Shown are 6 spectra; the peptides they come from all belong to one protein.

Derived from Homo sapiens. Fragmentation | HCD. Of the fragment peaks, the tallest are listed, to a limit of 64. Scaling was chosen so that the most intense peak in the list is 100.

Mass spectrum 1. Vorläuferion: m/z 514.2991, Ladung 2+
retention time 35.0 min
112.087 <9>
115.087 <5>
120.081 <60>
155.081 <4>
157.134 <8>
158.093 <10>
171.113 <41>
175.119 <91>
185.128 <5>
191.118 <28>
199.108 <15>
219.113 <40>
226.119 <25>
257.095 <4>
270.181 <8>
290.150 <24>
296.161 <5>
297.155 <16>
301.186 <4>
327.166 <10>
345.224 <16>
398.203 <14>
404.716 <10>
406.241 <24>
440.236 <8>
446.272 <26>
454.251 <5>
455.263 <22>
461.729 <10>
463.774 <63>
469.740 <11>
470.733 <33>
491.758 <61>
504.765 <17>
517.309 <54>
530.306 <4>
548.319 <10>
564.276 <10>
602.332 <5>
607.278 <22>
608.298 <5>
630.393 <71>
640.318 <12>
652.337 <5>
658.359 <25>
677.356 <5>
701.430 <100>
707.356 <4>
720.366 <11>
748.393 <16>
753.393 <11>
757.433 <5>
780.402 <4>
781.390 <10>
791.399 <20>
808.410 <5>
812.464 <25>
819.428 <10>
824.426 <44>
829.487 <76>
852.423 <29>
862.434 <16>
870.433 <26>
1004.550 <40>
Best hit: TPQALATGIR
ID confidence: 99%
Explained peaks:
112.087,immonium R-NH3
157.134,int AL-CO
158.093,y1-NH3
171.113,a2
175.119,y1
185.128,int AL
199.108,b2
226.119,int PQ
297.155,int PQA
327.166,b3
345.224,y3
398.203,b4
406.241,y8-H2O^2+
446.272,y4
455.263,y9-NH3^2+
463.774,y9^2+
517.309,y5
630.393,y6
701.430,y7
812.464,y8-NH3
829.487,y8

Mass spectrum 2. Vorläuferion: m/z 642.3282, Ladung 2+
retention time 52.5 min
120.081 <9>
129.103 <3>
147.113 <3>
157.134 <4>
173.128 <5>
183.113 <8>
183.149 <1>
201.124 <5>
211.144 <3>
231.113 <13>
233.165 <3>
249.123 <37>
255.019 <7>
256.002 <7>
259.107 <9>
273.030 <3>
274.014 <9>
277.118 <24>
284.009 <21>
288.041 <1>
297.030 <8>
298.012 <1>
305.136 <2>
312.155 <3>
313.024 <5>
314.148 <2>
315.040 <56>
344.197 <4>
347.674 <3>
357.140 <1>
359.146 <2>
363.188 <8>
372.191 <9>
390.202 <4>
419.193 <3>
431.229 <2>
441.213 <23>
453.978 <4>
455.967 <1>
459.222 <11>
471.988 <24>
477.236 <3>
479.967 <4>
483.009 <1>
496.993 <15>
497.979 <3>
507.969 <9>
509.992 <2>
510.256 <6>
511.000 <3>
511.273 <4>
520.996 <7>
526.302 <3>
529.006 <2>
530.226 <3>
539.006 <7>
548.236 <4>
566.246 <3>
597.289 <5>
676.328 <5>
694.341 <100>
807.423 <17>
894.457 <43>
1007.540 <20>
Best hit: EFLSLPSFSEK
ID confidence: 99%
Explained peaks:
120.081,immonium F
129.103,y1-H2O
147.113,y1
173.128,int LS-CO
183.113,int LS-H2O
183.149,int LP-CO
201.124,int LS
211.144,int LP
249.123,a2
259.107,b2-H2O
277.118,b2
347.674,y6^2+
363.188,y3
372.191,b3-H2O
390.202,b3
419.193,int PSFS
459.222,b4-H2O
477.236,b4
510.256,y4
548.236,int PSFSE
597.289,y5
676.328,y6-H2O
694.341,y6
807.423,y7
894.457,y8
1007.540,y9

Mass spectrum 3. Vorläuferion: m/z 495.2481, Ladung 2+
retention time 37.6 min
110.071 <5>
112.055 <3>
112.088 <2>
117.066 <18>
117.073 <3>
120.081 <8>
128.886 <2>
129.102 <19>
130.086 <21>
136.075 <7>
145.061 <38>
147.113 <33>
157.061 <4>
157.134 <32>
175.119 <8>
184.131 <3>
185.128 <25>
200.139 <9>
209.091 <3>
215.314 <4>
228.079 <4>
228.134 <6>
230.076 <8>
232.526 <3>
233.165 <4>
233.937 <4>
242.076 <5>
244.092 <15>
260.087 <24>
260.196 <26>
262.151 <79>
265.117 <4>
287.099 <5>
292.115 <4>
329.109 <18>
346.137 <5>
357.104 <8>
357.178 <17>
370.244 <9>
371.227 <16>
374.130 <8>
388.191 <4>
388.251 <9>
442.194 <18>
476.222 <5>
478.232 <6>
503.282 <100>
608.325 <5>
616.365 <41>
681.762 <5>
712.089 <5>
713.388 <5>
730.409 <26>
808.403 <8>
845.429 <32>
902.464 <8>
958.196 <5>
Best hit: SGDNIDQIK
ID confidence: 99%
Explained peaks:
117.066,a2
129.102,y1-H2O
130.086,y1-NH3
145.061,b2
147.113,y1
200.139,int NI-CO
228.134,int NI
230.076,int DN
242.076,b3-H2O
244.092,int DQ
260.087,b3
260.196,y2
287.099,int GDN
346.137,a4
357.104,b4-NH3
357.178,int IDQ
370.244,y3-H2O
371.227,y3-NH3
374.130,b4
388.251,y3
503.282,y4
616.365,y5
713.388,y6-NH3
730.409,y6
845.429,y7
902.464,y8

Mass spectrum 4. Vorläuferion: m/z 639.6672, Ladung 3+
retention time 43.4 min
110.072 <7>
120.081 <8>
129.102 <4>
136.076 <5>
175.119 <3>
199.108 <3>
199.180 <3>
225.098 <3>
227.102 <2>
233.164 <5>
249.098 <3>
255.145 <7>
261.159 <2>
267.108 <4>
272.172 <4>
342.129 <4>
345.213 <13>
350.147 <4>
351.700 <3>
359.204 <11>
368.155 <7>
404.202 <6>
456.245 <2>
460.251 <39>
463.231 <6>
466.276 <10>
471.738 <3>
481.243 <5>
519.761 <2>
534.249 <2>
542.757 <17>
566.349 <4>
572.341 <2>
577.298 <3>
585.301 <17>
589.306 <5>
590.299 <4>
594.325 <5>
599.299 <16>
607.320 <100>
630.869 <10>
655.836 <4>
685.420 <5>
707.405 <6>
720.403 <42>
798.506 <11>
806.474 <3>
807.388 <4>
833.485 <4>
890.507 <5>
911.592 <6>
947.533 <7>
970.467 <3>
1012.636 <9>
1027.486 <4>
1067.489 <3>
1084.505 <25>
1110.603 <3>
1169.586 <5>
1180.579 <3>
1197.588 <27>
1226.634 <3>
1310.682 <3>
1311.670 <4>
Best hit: KLSHPEDYGGLIFTSPR
ID confidence: 99%
Explained peaks:
110.072,immonium H
120.081,immonium F
136.076,immonium Y
175.119,y1
199.108,int PE-CO
225.098,int SH
227.102,int PE
233.164,int IF-CO
255.145,y2-NH3
261.159,int IF
272.172,y2
342.129,int PED
351.700,y6-H2O^2+
359.204,y3
404.202,b7^2+
460.251,y4
466.276,b4
534.249,b10-NH3^2+
542.757,b10^2+
589.306,y5-H2O
590.299,y5-NH3
599.299,b11^2+
607.320,y5
655.836,b12^2+
720.403,y6
833.485,y7
890.507,y8
947.533,y9
970.467,b8
1027.486,b9
1067.489,b10-NH3
1084.505,b10
1110.603,y10
1197.588,b11
1310.682,b12

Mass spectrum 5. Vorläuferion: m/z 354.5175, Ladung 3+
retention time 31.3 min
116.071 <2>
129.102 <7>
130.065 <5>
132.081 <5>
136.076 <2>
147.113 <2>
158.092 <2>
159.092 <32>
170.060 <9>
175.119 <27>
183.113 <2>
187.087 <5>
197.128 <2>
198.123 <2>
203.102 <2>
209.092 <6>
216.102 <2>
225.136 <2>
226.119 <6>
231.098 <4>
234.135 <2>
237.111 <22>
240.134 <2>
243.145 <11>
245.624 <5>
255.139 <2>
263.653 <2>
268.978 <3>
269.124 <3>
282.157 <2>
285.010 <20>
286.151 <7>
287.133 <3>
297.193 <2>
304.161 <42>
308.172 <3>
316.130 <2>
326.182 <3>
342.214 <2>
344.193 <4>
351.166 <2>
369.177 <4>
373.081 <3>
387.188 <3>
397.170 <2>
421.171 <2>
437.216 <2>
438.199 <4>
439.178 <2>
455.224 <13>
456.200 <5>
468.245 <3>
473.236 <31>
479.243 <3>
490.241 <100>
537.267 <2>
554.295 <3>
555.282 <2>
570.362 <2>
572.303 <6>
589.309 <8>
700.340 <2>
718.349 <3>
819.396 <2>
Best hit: NKTEVWER
ID confidence: 99%
Explained peaks:
158.092,y1-NH3
159.092,immonium W
175.119,y1
203.102,int TE-CO
225.136,b2-H2O
226.119,b2-NH3
231.098,int TE
237.111,y3-NH3^2+
243.145,b2
245.624,y3^2+
286.151,y2-H2O
287.133,y2-NH3
304.161,y2
316.130,int WE
326.182,b3-H2O
344.193,b3
351.166,y5-NH3^2+
455.224,b4-H2O
473.236,b4
490.241,y3
554.295,b5-H2O
555.282,b5-NH3
572.303,b5
589.309,y4
700.340,y5-H2O
718.349,y5
819.396,y6

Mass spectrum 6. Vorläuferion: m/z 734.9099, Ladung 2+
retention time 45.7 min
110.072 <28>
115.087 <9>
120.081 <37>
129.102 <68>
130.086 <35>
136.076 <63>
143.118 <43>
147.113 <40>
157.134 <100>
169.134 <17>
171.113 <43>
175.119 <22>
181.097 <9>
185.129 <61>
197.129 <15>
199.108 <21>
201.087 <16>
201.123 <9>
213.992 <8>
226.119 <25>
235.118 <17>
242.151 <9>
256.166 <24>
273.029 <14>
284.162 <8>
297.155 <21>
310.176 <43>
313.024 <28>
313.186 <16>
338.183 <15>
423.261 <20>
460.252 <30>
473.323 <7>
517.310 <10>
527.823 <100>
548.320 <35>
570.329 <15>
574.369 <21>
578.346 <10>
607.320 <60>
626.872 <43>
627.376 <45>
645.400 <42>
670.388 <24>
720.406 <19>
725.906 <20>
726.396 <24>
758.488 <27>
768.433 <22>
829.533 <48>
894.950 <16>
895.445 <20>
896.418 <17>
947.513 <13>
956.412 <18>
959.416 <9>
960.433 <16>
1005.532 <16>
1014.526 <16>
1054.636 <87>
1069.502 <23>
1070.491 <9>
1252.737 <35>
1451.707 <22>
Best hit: ESPTPQALATGIRK
ID confidence: 99%
Explained peaks:
129.102,y1-H2O
130.086,y1-NH3
147.113,y1
256.166,int ALA
297.155,int PQA
313.186,int QAL
473.323,y4
527.823,y10^2+
574.369,y5
578.346,y11^2+
626.872,y12^2+
627.376,y12^2+ isotope
645.400,y6
670.388,y13^2+
725.906,precursor-H2O^2+
726.396,precursor-NH3^2+
758.488,y7
829.533,y8
895.445,b9
1054.636,y10
1252.737,y12

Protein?
Uroporphyrinogen-III synthase (Mgu, P10746).

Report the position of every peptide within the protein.
EFLSLPSFSEK (39-49), KLSHPEDYGGLIFTSPR (49-65), NKTEVWER (78-85), SGDNIDQIK (212-220), ESPTPQALATGIRK (244-257), TPQALATGIR (247-256).

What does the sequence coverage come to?
The covered part amounts to 58 of 265 residues (22%).